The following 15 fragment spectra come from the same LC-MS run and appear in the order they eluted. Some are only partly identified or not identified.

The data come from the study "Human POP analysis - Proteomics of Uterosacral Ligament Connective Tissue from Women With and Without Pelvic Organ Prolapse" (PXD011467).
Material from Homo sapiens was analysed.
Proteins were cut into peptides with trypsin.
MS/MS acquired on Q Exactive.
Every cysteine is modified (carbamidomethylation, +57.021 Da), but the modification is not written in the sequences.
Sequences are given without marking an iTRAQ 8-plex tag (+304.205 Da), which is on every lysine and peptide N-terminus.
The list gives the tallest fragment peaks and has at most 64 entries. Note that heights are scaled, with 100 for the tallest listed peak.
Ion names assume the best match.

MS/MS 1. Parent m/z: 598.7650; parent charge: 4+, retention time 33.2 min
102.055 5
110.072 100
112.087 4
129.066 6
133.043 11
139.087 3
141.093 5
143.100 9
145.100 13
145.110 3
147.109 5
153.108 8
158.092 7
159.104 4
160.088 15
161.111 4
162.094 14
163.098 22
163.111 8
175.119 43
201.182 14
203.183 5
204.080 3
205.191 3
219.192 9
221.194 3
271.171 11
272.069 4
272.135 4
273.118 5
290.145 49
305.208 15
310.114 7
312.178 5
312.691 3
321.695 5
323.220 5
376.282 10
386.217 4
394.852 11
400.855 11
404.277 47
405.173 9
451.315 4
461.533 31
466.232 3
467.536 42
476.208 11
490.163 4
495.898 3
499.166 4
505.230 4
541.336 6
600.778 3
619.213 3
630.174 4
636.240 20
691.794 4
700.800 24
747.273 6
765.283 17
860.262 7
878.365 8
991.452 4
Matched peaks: 110.072 (immonium H); 290.145 (y(2)); 404.277 (b(1)); 175.119 (y(1)); 467.536 (b(9)^3+); 700.800 (b(9)^2+); 636.240 (y(5)); 765.283 (y(6)); 133.043 (immonium C(cam)); 476.208 (y(4)); 271.171 (b(2)^2+); 376.282 (a(1)); 405.173 (y(3)); 878.365 (y(7)); 310.114 (y(5)-NH3^2+); 158.092 (y(1)-NH3); 747.273 (y(6)-H2O); 541.336 (b(2)); 273.118 (y(2)-NH3); 321.695 (b(3)^2+); 102.055 (immonium E); 112.087 (immonium R-NH3); 272.135 (y(2)-H2O); 691.794 (b(9)-H2O^2+); 991.452 (y(8)); 386.217 (b(4)^2+); 505.230 (b(10)^3+); 466.232 (b(5)^2+); 619.213 (y(5)-NH3); 312.691 (b(3)-H2O^2+)
Putative IDs:
#1 VHTECCHGDLLECADDR at M+1 (99%)
Calculated mass: 2390.0356 Da
From protein: Albumin (ALB, P02768)
Observed mass: 2391.031 Da (M+1 peak)

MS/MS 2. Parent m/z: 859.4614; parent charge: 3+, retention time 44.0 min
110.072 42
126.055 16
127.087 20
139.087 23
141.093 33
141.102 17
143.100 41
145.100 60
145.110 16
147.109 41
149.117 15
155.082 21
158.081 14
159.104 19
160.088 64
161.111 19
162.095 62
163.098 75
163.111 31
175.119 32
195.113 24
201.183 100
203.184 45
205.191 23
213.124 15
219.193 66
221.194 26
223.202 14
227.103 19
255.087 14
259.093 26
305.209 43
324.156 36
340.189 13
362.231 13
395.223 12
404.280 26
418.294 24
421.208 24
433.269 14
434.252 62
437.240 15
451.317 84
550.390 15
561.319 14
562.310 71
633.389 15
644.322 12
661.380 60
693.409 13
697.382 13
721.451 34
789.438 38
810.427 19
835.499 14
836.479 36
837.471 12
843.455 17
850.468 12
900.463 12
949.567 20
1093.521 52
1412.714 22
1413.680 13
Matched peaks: 451.317 (y(1)); 562.310 (b(2)); 434.252 (b(1)); 661.380 (b(3)); 1093.521 (b(7)); 789.438 (b(4)); 836.479 (y(5)); 324.156 (internal-PPE); 721.451 (y(4)); 421.208 (internal-PPPE); 949.567 (y(6)); 550.390 (y(2)); 633.389 (a(3)); 437.240 (internal-PPEL); 693.409 (y(10)^2+); 850.468 (y(13)^2+)
Putative IDs:
#1 EQVQSCGPPPELLN(+0.98)GNVK at M+1 (90%)
Calculated mass: 2574.3573 Da
From protein: Complement factor H (CFH, P08603)
Observed mass: 2575.362 Da (M+1 peak)

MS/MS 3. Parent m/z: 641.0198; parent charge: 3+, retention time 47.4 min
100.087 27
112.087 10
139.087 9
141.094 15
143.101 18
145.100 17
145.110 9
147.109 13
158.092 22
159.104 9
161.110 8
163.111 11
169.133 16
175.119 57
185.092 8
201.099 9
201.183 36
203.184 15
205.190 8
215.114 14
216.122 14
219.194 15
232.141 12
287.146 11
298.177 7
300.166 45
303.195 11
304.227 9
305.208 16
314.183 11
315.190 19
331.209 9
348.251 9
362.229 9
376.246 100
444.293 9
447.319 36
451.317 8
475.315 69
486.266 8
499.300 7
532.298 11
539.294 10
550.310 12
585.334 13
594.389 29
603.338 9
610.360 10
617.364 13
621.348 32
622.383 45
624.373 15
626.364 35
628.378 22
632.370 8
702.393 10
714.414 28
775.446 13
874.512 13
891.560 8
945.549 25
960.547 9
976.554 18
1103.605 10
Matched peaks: 175.119 (y(1)); 621.348 (b(4)); 714.414 (y(6)); 158.092 (y(1)-NH3); 617.364 (y(5)); 550.310 (b(3)); 532.298 (b(3)-H2O); 1103.605 (y(11)); 112.087 (immonium R-NH3); 603.338 (b(4)-H2O); 362.229 (b(1)); 486.266 (y(9)-H2O^2+)
Putative IDs:
#1 GSTAPVGGGAFPTIVER at M+1 (85%)
Calculated mass: 1919.0419 Da
From protein: Protein disulfide-isomerase A6 (PDIA6, Q15084)
Observed mass: 1920.038 Da (M+1 peak)

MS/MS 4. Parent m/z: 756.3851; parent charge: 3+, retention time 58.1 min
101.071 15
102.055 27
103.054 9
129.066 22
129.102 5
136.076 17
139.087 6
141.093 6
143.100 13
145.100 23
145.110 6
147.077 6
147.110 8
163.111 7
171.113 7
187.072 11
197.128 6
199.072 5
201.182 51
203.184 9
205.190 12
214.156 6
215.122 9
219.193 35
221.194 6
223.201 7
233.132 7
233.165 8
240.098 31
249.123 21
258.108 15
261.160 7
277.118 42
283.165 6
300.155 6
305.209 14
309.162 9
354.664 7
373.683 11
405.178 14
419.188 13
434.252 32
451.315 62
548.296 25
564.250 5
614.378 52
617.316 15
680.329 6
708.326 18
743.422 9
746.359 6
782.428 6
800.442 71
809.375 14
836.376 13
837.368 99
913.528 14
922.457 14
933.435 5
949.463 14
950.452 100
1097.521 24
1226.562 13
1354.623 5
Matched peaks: 950.452 (b(5)); 837.368 (b(4)); 800.442 (y(4)); 451.315 (y(1)); 614.378 (y(2)); 277.118 (internal-FE); 434.252 (b(1)); 240.098 (internal-EQ-H2O); 102.055 (immonium E); 548.296 (b(2)); 1097.521 (b(6)); 249.123 (internal-FE-CO); 708.326 (b(3)); 136.076 (immonium Y); 258.108 (internal-EQ); 101.071 (immonium Q); 809.375 (a(4)); 922.457 (a(5)); 305.209 (intact tag); 405.178 (internal-FEQ); 913.528 (y(5)); 1226.562 (b(7)); 187.072 (internal-GE); 743.422 (y(3)); 233.165 (internal-LF-CO); 261.160 (internal-LF); 171.113 (internal-LG); 300.155 (internal-LGE); 680.329 (a(3)); 782.428 (y(4)-H2O); 1354.623 (b(8))
Putative IDs:
#1 Q(+0.98)NCELFEQLGEYK (95%)
#2 QN(+0.98)CELFEQLGEYK (5%)
The doubt is over which residue is modified.
Calculated mass: 2266.1401 Da
Error: -2.9 ppm
From protein: Albumin (ALB, P02768)
Observed mass: 2266.133 Da

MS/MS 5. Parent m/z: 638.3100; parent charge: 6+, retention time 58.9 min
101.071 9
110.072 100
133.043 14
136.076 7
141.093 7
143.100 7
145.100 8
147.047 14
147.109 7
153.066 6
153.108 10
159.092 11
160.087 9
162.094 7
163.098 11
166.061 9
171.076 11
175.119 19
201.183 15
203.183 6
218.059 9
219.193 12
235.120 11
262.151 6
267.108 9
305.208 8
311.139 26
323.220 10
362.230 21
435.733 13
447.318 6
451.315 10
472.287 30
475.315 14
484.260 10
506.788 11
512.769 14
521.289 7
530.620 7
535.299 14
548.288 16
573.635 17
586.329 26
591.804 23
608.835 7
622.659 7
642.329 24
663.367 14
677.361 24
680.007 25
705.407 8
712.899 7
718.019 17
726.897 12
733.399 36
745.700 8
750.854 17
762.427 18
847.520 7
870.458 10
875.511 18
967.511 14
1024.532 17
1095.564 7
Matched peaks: 110.072 (immonium H); 733.399 (y(6)); 472.287 (y(4)); 586.329 (y(5)); 680.007 (b(16)^3+); 642.329 (y(12)^2+); 677.361 (b(10)^2+); 591.804 (y(11)^2+); 362.230 (b(1)); 175.119 (y(1)); 875.511 (b(6)); 762.427 (b(5)); 573.635 (b(13)^3+); 750.854 (y(14)^2+); 718.019 (b(17)^3+); 1024.532 (y(9)); 548.288 (y(10)^2+); 967.511 (y(8)); 133.043 (immonium C(cam)); 535.299 (b(8)^2+); 475.315 (b(2)); 512.769 (y(9)^2+); 435.733 (y(7)^2+); 726.897 (b(11)^2+); 506.788 (b(7)^2+); 235.120 (internal-PH); 870.458 (y(7)); 484.260 (y(8)^2+); 267.108 (internal-HE); 218.059 (internal-GC); 705.407 (b(4)); 608.835 (b(9)^2+); 847.520 (a(6)); 1095.564 (y(10)); 622.659 (b(14)^3+); 530.620 (b(12)^3+); 262.151 (y(2)); 447.318 (a(2))
Putative IDs:
#1 GLTEGLHGFHVHEFGDNTAGCTSAGPHFNPLSR at M+1 (95%)
#2 GLTEGLHGFHVHEFGDN(+0.98)TAGCTSAGPHFNPLSR (5%)
The 1 Da shift has two readings: isotope or deamidation.
Calculated mass: 3822.8228 Da
From protein: Superoxide dismutase [Cu-Zn] (SOD1, P00441)
Observed mass: 3823.816 Da (M+1 peak)

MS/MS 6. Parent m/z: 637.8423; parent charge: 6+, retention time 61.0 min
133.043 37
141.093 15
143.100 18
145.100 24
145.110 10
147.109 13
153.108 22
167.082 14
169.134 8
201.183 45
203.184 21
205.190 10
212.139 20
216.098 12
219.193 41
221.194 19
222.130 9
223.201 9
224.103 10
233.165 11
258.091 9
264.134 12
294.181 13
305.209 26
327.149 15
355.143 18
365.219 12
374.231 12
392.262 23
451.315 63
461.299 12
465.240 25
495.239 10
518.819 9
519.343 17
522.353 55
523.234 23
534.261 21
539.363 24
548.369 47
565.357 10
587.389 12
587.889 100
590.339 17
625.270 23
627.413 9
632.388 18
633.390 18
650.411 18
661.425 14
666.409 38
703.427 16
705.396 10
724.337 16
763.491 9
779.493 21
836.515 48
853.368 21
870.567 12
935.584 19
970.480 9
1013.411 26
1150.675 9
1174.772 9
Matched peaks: 587.889 (y(5)^2+); 451.315 (y(1)); 548.369 (y(2)); 133.043 (immonium C(cam)); 1013.411 (b(5)); 305.209 (intact tag); 465.240 (b(1)); 539.363 (y(4)^2+); 392.262 (y(5)^3+); 625.270 (b(2)); 523.234 (internal-PPCPA); 355.143 (internal-CPP); 724.337 (b(3)); 661.425 (y(6)^2+); 294.181 (internal-PPV); 365.219 (internal-APPV); 1174.772 (y(5)); 627.413 (internal-PPK)
Putative IDs:
#1 CCVECPPCPAPPVAGPSVFLFPPKPK at M+1 (90%)
Calculated mass: 3820.0105 Da
From protein: Immunoglobulin heavy constant gamma 2 (IGHG2, P01859)
Observed mass: 3821.010 Da (M+1 peak)

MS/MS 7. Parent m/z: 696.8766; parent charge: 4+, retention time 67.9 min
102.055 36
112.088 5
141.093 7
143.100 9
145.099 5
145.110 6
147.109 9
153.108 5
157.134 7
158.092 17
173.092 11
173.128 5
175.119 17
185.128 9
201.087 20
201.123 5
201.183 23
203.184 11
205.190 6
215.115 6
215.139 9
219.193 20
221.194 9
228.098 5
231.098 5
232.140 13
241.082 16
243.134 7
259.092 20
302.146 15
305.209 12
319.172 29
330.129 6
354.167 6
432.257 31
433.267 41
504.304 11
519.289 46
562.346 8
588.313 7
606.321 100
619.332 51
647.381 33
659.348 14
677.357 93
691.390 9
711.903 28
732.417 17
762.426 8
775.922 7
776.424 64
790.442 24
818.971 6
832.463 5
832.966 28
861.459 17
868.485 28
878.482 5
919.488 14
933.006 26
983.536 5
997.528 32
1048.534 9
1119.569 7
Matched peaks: 606.321 (y(6)); 677.357 (y(7)); 776.424 (b(8)^2+); 619.332 (b(3)); 519.289 (y(5)); 433.267 (b(1)); 102.055 (immonium E); 647.381 (b(6)^2+); 997.528 (b(12)^2+); 432.257 (y(4)); 319.172 (y(3)); 711.903 (b(7)^2+); 868.485 (b(10)^2+); 832.966 (b(9)^2+); 933.006 (b(11)^2+); 790.442 (y(8)); 259.092 (internal-EE); 201.087 (internal-AE); 158.092 (y(1)-NH3); 175.119 (y(1)); 861.459 (b(5)); 732.417 (b(4)); 241.082 (internal-EE-H2O); 302.146 (y(3)-NH3); 659.348 (y(7)-H2O); 919.488 (y(9)); 232.140 (y(2)); 504.304 (b(2)); 173.092 (internal-AE-CO); 1048.534 (y(10)); 691.390 (internal-EKE); 215.139 (internal-LE-CO); 185.128 (internal-LA); 562.346 (internal-EK); 243.134 (internal-LE); 1119.569 (y(11)); 157.134 (internal-LA-CO); 588.313 (y(6)-H2O); 330.129 (internal-AEE); 215.115 (y(2)-NH3); 173.128 (internal-SL-CO); 201.123 (internal-SL); 112.088 (immonium R-NH3); 231.098 (internal-EE-CO)
Putative IDs:
#1 QADLEKEELAEELASSLSGR at M+1 (99%)
Calculated mass: 2782.4810 Da
From protein: Myosin-11 (MYH11, P35749)
Observed mass: 2783.477 Da (M+1 peak)

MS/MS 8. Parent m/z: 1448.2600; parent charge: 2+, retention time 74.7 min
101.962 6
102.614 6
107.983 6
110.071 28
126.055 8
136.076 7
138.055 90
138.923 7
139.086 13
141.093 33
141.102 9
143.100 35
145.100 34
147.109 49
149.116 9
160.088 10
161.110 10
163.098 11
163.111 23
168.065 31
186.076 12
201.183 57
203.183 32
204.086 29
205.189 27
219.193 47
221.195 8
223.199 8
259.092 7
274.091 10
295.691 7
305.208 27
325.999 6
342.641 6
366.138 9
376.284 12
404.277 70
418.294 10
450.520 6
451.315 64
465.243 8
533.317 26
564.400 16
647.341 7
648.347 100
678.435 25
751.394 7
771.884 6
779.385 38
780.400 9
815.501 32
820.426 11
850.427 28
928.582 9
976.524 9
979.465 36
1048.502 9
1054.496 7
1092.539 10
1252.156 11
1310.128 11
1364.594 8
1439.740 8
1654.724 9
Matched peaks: 648.347 (b(3)); 404.277 (b(1)); 451.315 (y(1)); 779.385 (b(4)); 979.465 (b(6)); 815.501 (y(4)); 850.427 (b(5)); 110.071 (immonium H); 305.208 (intact tag); 533.317 (b(2)); 678.435 (y(3)); 564.400 (y(2)); 376.284 (a(1)); 1092.539 (b(7)); 928.582 (y(5)); 751.394 (a(4))
Putative IDs:
#1 VEDMAELTCLNEASVLHNLK at M+1 (95%)
Calculated mass: 2893.5139 Da
Observed mass: 2894.505 Da (M+1 peak)

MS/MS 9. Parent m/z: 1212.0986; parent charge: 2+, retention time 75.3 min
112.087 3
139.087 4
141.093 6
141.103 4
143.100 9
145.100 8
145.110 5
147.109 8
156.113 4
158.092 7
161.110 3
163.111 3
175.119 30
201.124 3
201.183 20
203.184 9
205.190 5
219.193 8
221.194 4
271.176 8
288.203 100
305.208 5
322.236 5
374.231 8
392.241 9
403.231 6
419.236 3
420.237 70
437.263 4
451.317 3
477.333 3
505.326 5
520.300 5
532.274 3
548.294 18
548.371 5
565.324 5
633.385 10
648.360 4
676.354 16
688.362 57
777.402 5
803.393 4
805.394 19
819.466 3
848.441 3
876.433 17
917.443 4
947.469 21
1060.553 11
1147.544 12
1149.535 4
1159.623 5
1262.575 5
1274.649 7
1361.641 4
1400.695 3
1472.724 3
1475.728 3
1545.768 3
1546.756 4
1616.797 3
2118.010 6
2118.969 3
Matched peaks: 288.203 (y(2)); 420.237 (b(1)); 688.362 (y(6)); 175.119 (y(1)); 947.469 (b(6)); 805.394 (b(4)); 548.294 (b(2)); 876.433 (b(5)); 676.354 (b(3)); 1147.544 (y(10)); 1060.553 (b(7)); 392.241 (a(1)); 271.176 (y(2)-NH3); 158.092 (y(1)-NH3); 1274.649 (b(9)); 403.231 (y(3)); 777.402 (a(4)); 1262.575 (y(11)); 1159.623 (b(8)); 520.300 (a(2)); 648.360 (a(3)); 1361.641 (y(12)); 917.443 (y(8)); 803.393 (y(7)); 848.441 (a(5)); 1545.768 (y(14)); 112.087 (immonium R-NH3); 1616.797 (y(15)); 532.274 (y(4))
Putative IDs:
#1 DQQEAALVDMVNDGVEDLR at M+2 (99%)
Calculated mass: 2420.1796 Da
From protein: Glutathione S-transferase P (GSTP1, P09211)
Observed mass: 2422.183 Da (M+2 peak)

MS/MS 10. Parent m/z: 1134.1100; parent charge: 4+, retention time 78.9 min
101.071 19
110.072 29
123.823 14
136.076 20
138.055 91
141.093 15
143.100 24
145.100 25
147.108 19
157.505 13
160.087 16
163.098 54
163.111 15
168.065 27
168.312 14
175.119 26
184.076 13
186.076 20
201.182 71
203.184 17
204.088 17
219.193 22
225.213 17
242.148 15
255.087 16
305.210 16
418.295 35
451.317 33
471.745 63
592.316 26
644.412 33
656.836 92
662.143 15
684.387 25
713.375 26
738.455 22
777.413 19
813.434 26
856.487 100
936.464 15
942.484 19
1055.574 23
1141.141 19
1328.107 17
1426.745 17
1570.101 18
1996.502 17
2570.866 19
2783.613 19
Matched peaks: 856.487 (y(8)); 656.836 (b(8)^2+); 471.745 (b(5)^2+); 418.295 (b(1)); 644.412 (y(6)); 110.072 (immonium H); 592.316 (b(7)^2+); 813.434 (b(4)); 175.119 (y(1)); 713.375 (b(9)^2+); 684.387 (b(3)); 1055.574 (b(6)); 101.071 (immonium Q); 942.484 (b(5)); 1141.141 (y(18)^2+); 777.413 (b(10)^2+); 305.210 (intact tag); 242.148 (internal-IQ)
Putative IDs:
#1 LHEEEIQELQAQIQEQHVQIDVDVSKPDLTAALR at M+2 (80%)
Observed mass: 4532.411 Da (M+2 peak)

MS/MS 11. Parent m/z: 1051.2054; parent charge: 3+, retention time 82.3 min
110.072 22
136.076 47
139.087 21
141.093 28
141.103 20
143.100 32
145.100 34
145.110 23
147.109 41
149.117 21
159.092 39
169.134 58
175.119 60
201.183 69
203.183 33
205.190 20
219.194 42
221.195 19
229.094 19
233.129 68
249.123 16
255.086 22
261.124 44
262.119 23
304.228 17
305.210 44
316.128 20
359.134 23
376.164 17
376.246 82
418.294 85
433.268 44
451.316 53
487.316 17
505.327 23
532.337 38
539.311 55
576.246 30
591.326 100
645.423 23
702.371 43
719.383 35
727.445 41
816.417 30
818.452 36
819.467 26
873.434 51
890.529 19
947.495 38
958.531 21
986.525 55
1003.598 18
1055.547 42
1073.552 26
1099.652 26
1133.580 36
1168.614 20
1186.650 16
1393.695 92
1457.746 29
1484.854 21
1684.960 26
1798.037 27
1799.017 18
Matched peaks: 591.326 (y(5)); 1393.695 (y(11)); 376.246 (b(1)); 175.119 (y(1)); 986.525 (b(6)); 539.311 (b(2)); 873.434 (b(5)); 136.076 (immonium Y); 305.210 (intact tag); 702.371 (b(3)); 1055.547 (b(7)-H2O); 159.092 (immonium W); 947.495 (y(8)); 818.452 (y(7)); 1133.580 (y(9)); 719.383 (y(6)); 816.417 (b(4)); 576.246 (internal-PYWE); 1073.552 (b(7)); 958.531 (a(6)); 1168.614 (b(8)-H2O); 376.164 (internal-FNN); 1186.650 (b(8))
Putative IDs:
#1 AYYNGISLFNNPVPYWEVQPATFR at M+1 (90%)
Calculated mass: 3149.5918 Da
From protein: Biglycan (BGN, P21810)
Observed mass: 3150.594 Da (M+1 peak)

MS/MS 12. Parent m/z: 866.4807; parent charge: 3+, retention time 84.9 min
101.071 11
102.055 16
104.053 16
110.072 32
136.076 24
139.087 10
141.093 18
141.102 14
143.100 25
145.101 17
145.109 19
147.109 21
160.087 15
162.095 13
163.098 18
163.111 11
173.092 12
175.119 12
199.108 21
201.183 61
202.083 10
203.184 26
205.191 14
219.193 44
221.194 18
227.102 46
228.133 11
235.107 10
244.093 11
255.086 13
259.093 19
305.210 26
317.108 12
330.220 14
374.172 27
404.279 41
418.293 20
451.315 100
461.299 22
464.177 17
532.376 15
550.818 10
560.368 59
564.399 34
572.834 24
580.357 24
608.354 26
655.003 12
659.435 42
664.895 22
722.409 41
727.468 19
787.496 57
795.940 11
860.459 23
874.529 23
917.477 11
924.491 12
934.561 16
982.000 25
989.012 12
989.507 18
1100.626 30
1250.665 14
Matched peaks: 451.315 (y(1)); 560.368 (b(3)); 787.496 (b(5)); 659.435 (b(4)); 404.279 (b(1)); 564.399 (y(2)); 1100.626 (y(6)); 374.172 (internal-FPE); 305.210 (intact tag); 136.076 (immonium Y); 874.529 (y(4)); 860.459 (parent-NH3^3+); 461.299 (b(2)); 727.468 (y(3)); 464.177 (internal-FSND); 102.055 (immonium E); 934.561 (b(6)); 532.376 (a(3)); 1250.665 (b(9)); 317.108 (internal-SND); 101.071 (immonium Q); 550.818 (y(6)^2+)
Putative IDs:
#1 VGVVQFSNDVFPEFYLK at M+1 (99%)
Calculated mass: 2595.4198 Da
From protein: Collagen alpha-3(VI) chain (COL6A3, P12111)
Observed mass: 2596.420 Da (M+1 peak)

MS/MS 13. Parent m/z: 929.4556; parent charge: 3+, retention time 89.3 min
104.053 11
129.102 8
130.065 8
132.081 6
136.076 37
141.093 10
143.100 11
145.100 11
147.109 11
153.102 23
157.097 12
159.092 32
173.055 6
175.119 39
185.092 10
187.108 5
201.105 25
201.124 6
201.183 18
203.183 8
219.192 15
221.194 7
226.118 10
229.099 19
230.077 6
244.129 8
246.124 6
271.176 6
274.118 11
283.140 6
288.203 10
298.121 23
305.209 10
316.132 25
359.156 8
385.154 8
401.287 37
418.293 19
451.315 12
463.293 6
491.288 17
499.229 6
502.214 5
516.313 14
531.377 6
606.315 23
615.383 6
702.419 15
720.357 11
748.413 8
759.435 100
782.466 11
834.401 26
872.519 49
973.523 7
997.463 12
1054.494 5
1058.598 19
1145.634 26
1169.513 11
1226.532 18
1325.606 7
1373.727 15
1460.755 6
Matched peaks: 759.435 (y(7)); 872.519 (y(8)); 175.119 (y(1)); 136.076 (immonium Y); 401.287 (y(3)); 159.092 (immonium W); 834.401 (b(4)); 1145.634 (y(10)); 316.132 (internal-SPM); 201.105 (internal-PM-CO); 298.121 (internal-SPM-H2O); 606.315 (b(2)); 1058.598 (y(9)); 229.099 (internal-PM); 1226.532 (b(8)); 491.288 (b(1)); 702.419 (y(6)); 1373.727 (y(12)); 516.313 (y(4)); 157.097 (internal-GV); 997.463 (b(5)); 720.357 (b(3)); 104.053 (immonium M); 1169.513 (b(7)); 274.118 (internal-SW); 288.203 (y(2)); 185.092 (internal-SP); 226.118 (internal-GVS-H2O); 359.156 (internal-DGVS); 244.129 (internal-GVS); 129.102 (internal-GV-CO); 1325.606 (b(9)); 271.176 (y(2)-NH3); 246.124 (internal-SW-CO); 463.293 (a(1)); 173.055 (internal-GD); 1460.755 (y(13)); 615.383 (y(5)); 230.077 (internal-DN); 1054.494 (b(6)); 502.214 (internal-PMSW); 187.108 (internal-VS)
Putative IDs:
#1 WDNNYGDGVSPMSWIGSVDILR at M+1 (99%)
Calculated mass: 2784.3484 Da
From protein: Protein-glutamine gamma-glutamyltransferase 2 (TGM2, P21980)
Observed mass: 2785.345 Da (M+1 peak)

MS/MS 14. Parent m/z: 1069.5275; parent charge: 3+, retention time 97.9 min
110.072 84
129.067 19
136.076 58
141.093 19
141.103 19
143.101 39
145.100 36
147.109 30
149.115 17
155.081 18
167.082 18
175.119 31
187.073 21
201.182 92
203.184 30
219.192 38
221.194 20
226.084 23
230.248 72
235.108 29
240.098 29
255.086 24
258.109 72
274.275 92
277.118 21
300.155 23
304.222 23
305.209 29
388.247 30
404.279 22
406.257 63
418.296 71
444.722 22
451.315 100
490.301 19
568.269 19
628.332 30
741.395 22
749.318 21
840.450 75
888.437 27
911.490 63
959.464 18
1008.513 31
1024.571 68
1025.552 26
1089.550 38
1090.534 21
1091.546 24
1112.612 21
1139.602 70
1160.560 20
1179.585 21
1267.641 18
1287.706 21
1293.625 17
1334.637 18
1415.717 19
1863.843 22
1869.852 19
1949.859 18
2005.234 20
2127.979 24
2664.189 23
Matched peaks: 451.315 (y(1)); 840.450 (b(4)); 418.296 (b(1)); 1139.602 (b(7)); 1024.571 (b(6)); 911.490 (b(5)); 136.076 (immonium Y); 305.209 (intact tag); 300.155 (internal-ALD); 741.395 (b(3)); 1112.612 (y(8)); 1415.717 (b(9))
Putative IDs:
#1 LCYVALDFEQEMAM(+15.99)AASSSSLEK at M+2 (55%)
#2 LCYVALDFEQEM(+15.99)AMAASSSSLEK at M+2 (30%)
The doubt is over which residue is modified.
From protein: POTE ankyrin domain family member I (POTEI, P0CG38)
Observed mass: 3205.561 Da (M+2 peak)

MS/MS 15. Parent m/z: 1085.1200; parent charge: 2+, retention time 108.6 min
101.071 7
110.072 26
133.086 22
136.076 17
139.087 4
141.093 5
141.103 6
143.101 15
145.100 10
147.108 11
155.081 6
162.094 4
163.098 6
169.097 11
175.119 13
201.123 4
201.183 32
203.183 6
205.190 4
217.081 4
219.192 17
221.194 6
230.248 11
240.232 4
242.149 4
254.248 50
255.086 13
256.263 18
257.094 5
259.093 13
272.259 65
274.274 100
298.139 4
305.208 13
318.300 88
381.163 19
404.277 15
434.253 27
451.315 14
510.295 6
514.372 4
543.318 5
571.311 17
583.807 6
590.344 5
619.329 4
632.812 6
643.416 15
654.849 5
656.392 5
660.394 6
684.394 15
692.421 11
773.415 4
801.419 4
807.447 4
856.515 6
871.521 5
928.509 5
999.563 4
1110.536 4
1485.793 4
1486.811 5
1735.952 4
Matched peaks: 434.253 (b(1)); 110.072 (immonium H); 571.311 (b(2)); 643.416 (y(5)); 684.394 (b(3)); 175.119 (y(1)); 543.318 (a(2)); 871.521 (y(7)); 656.392 (a(3)); 928.509 (b(5)); 514.372 (y(4)); 999.563 (b(6)); 1735.952 (y(15))
Putative IDs:
#1 EHLLMALADLDELLIR (99%)
Calculated mass: 2168.2182 Da
Error: +3.3 ppm
From protein: Basement membrane-specific heparan sulfate proteoglycan core protein (HSPG2, P98160)
Observed mass: 2168.225 Da